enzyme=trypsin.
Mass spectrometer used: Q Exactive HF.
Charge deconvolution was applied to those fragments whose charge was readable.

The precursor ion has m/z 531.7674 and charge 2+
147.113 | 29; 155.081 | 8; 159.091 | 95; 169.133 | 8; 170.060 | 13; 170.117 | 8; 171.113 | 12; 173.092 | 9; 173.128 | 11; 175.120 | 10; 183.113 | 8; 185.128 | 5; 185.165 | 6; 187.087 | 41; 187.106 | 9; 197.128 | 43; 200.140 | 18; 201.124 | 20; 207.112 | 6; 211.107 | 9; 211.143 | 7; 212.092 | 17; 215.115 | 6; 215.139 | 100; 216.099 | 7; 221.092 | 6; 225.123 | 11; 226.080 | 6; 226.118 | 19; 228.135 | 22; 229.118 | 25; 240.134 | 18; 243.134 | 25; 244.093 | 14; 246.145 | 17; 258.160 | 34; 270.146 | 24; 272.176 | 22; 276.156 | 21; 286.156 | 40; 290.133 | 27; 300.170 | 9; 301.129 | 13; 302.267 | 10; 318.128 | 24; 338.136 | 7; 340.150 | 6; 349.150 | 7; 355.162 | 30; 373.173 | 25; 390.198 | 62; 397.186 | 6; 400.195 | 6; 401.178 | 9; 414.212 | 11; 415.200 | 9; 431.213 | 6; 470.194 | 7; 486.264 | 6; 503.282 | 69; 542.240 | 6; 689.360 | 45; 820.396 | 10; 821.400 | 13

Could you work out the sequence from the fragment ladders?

In neutral form, the 2+ precursor at m/z 531.7674 has a mass of 1061.520 Da.

y series (read from the C-terminus; start 19.018, water plus a proton):
y1 147.113: +128.095 = K
y2 276.156: +129.043 = E
y3 390.198: +114.042 = N
y4 503.282: +113.084 = L/I
y5 689.360: +186.078 = W
y6 820.396: +131.036 = M
Mass difference, last y ion to MH+: 242.13 = perhaps E + L/I, or K + N (order unknown)

So far the sequence reads [242.13]MWLNEK, with masses in place of the unread parts. L is written for L/I.

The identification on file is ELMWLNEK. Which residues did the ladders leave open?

Gap 242.13 -> EL (242.127)
Total: 1061.522 Da calculated, 1061.520 Da from the precursor.

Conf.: very high
Annotation: y1 = 147.113, y2 = 276.156, y3 = 390.198, y4 = 503.282, y5 = 689.360, y6 = 820.396, b2 = 243.134, y3-NH3 = 373.173, b2-H2O = 225.123, b4-H2O = 542.240, a2 = 215.139, internal-LN-CO = 200.140, internal-NE-CO = 216.099, internal-NE-H2O = 226.080, internal-LN = 228.135, internal-NE = 244.093, internal-WL-CO = 272.176, internal-MW-CO = 290.133, internal-WL = 300.170, internal-MW = 318.128, internal-WLN = 414.212, internal-LMW = 431.213, imm W = 159.091